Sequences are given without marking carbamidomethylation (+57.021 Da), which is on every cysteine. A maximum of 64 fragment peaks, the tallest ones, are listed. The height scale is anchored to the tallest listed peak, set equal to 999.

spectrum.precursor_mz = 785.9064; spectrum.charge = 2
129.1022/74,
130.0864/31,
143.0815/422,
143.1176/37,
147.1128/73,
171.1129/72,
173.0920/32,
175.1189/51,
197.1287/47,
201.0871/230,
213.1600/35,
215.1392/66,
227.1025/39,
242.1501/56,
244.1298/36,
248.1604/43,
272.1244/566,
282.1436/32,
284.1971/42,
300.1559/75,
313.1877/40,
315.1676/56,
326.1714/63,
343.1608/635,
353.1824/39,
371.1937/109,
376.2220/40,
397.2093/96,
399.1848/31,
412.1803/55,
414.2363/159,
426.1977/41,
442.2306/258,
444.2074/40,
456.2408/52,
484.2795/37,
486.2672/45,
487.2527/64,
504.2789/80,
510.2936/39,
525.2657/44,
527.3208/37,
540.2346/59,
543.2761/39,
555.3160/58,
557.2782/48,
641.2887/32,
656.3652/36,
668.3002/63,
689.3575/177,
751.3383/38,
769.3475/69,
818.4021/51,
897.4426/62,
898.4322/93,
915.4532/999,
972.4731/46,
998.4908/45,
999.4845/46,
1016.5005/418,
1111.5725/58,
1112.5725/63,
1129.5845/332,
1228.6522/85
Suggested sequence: AAEAVLTPEGQQQTK (0.99)
Mods: none | Calculated mass: 1569.7999 Da | Precursor mass error: -1.0 ppm | Share of listed intensity explained: 86% | Bonds covered: 12 of 14 | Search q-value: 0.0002 | Order not fixed by the main ion series: G10-Q11
Assignments: y8 915.45 | b4 343.16 | b3 272.12 | b2 143.08 | y9 1016.50 | y10 1129.58 | b5 442.23 | AE internal 201.09 | y6 689.36 | a5 414.24 | AEAV internal 371.19 | y8-NH3 898.43 | y11 1228.65 | y4 504.28 | EAV internal 300.16 | y1-H2O 129.10 | y1 147.11 | AV internal 171.11 | LT internal 215.14 | y4-NH3 487.25 | y10-H2O 13C 1112.57 | PEGQQQ internal 668.30 | y8-H2O 897.44 | b6 555.32 | y10-H2O 1111.57 | a4 315.17 | PEGQ internal 412.18 | y7 818.40 | LT-H2O internal 197.13 | y4-H2O 486.27 | y9-H2O 998.49 | y2 248.16 | AVL internal 284.20 | y3 376.22 | PE internal 227.10 | AV-CO internal 143.12 | a6 527.32 | b7 656.37 | a3 244.13 | VL internal 213.16 | AE-CO internal 173.09 | EAV-H2O internal 282.14 | y1-NH3 130.09

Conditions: Enzyme used for proteolysis: trypsin. MS instrument: Q Exactive HF | fragmentation: HCD.